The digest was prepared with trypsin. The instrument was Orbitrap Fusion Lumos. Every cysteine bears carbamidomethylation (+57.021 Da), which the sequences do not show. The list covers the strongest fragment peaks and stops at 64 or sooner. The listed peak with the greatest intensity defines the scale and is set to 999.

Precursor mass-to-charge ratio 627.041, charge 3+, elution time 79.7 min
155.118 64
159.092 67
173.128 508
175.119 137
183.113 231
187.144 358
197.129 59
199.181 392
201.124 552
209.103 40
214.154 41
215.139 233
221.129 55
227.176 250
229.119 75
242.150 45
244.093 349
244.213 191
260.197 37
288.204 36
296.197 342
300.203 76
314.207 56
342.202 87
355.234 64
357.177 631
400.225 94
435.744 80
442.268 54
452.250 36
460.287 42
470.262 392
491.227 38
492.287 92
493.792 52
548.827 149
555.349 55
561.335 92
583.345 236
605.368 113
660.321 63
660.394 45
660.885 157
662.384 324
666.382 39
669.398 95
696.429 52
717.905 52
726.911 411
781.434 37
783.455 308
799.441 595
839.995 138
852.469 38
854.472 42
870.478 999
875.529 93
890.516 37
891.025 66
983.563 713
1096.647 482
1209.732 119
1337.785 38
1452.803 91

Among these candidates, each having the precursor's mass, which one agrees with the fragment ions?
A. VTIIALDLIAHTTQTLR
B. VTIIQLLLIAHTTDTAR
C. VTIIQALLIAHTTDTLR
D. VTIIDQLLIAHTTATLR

D
In terms of matched b and y ions, the counts are 9 for A, 9 for B, 10 for C and 24 for D.

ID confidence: high
Peak identities: y1 +R (175.119); y2 +L (288.204); y4 +AT (460.287); y5 +T (561.335); y6 +T (662.384); y7 +H (799.441); y7(2+) (400.225); y8 +A (870.478); y8(2+) (435.744); y9 +I (983.563); y9(2+) (492.287); y10 +L (1096.647); y10(2+) (548.827); y11 +L (1209.732); y11(2+) (605.368); y12 +Q (1337.785); y12(2+) (669.398); y13 +D (1452.803); y13(2+) (726.911); y15(2+) +II (839.995); y16(2+) +T (890.516); b2 +VT (201.124); b3 +I (314.207); b7 (783.455); y7-18 (781.434); y8-18 (852.469); y12-18(2+) (660.394); y12-17(2+) (660.885); y13-18(2+) (717.905); b2-18 (183.113); b3-18 (296.197); a2 (173.128); int TI-28 (187.144); int TI-18 (197.129); int II-28 (199.181); int AH (209.103); int QL-28 (214.154); int TI (215.139); int II (227.176); int ID (229.119); int QL (242.150); int DQ (244.093); int IID (342.202); int QLL (355.234); int IDQ (357.177); int IIDQ (470.262); y16(2+) isotope (891.025)